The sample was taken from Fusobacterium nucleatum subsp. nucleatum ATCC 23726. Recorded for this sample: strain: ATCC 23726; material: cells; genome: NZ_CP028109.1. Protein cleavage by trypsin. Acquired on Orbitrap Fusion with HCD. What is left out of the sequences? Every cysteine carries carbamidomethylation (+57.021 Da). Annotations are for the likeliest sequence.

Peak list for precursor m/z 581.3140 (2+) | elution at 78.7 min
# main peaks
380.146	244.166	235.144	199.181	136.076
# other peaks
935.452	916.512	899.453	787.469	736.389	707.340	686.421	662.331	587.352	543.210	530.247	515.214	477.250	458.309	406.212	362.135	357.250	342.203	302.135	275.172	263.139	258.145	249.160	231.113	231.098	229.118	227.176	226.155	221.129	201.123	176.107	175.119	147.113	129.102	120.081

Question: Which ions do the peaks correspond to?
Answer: y1 = 147.113, y2 = 275.172, y3 = 406.212, y4 = 477.250, y6 = 707.340, y8 = 935.452, b2 = 227.176, b3 = 342.203, y1-H2O = 129.102, y2-NH3 = 258.145, a2 = 199.181, internal-TEA = 302.135

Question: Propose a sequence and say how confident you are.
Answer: IIDITEAMQK, probability 99%

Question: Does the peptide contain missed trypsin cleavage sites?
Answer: No.

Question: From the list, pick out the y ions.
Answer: y1, y2, y3, y4, y6 and y8.

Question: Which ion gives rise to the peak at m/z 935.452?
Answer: Identity of m/z 935.452: y8 - the last 8 residues (DITEAMQK), charge 1+.